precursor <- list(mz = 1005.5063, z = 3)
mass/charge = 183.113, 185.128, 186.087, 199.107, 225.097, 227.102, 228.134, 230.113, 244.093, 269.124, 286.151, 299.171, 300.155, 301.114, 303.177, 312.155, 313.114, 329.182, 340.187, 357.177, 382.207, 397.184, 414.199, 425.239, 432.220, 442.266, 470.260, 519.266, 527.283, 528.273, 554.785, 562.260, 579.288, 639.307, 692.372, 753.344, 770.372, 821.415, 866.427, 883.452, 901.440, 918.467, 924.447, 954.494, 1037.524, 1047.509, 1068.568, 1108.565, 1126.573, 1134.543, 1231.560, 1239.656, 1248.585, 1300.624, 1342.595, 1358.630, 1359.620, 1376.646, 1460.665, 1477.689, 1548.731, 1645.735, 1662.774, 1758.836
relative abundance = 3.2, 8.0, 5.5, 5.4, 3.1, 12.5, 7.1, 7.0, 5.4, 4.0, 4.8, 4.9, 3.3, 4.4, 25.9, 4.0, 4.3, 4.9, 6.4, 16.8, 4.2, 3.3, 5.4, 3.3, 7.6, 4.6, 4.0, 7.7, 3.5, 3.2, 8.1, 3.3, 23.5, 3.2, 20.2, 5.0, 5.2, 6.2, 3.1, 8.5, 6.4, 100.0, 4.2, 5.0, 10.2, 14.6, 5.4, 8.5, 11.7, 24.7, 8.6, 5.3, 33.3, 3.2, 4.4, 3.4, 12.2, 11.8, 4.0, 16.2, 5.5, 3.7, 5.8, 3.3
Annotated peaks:
- y2 +QR, 303.177
- y3 +E, 432.220
- y4 +F, 579.288
- y5 +I, 692.372
- y6 +E, 821.415
- y7 +P, 918.467
- y8 +E, 1047.509
- y9 +S, 1134.543
- y10 +N, 1248.585
- y11 +Q, 1376.646
- y12 +T, 1477.689
- y13 +A, 1548.731
- y14 +N, 1662.774
- b2 +LA, 185.128
- b4 +GD, 357.177
- b5 +I, 470.260
- b6 +G, 527.283
- b8 +EN, 770.372
- b9 +L, 883.452
- b10 +A, 954.494
- b12 +TA, 1126.573
- b13 +I, 1239.656
- y2-NH3, 286.151
- y4-NH3, 562.260
- y7-NH3, 901.440
- y10-NH3, 1231.560
- y11-H2O, 1358.630
- y11-NH3, 1359.620
- y12-NH3, 1460.665
- y14-NH3, 1645.735
- y15-NH3, 1758.836
- b8-NH3, 753.344
- b9-NH3, 866.427
- b11-H2O, 1037.524
- b12-H2O, 1108.565
- a4, 329.182
- a5, 442.266
- internal NA, 186.087
- internal EP-CO, 199.107
- internal EP, 227.102
- internal NL, 228.134
- internal TQ, 230.113
- internal EN, 244.093
- internal NLA, 299.171
- internal IGE, 300.155
- internal GEN, 301.114
- internal PEI, 340.187
- internal IGEN, 414.199
Ranked matches:
1. LAGDIGENLATAILNATQNSEPEIFEQR [secure, 99%]
Chemical formula: C129H208N36O47; Precursor mass error: -0.7 ppm; Share of listed intensity explained: 88%; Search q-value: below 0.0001; Protein's organism: Chlorobaculum tepidum; Precursor neutral mass: 3013.497 Da; Residues the ladder does not order: L1-A2, G3-D4, E7-N8, T11-A12, Q27-R28

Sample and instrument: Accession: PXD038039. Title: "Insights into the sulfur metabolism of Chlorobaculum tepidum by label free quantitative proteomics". Organism(s): Chlorobaculum tepidum TLS. Recorded for this sample: material: whole cell lysate; time: 40 hours post incubation. The enzyme used for digestion was trypsin. Spectra were acquired by HCD fragmentation.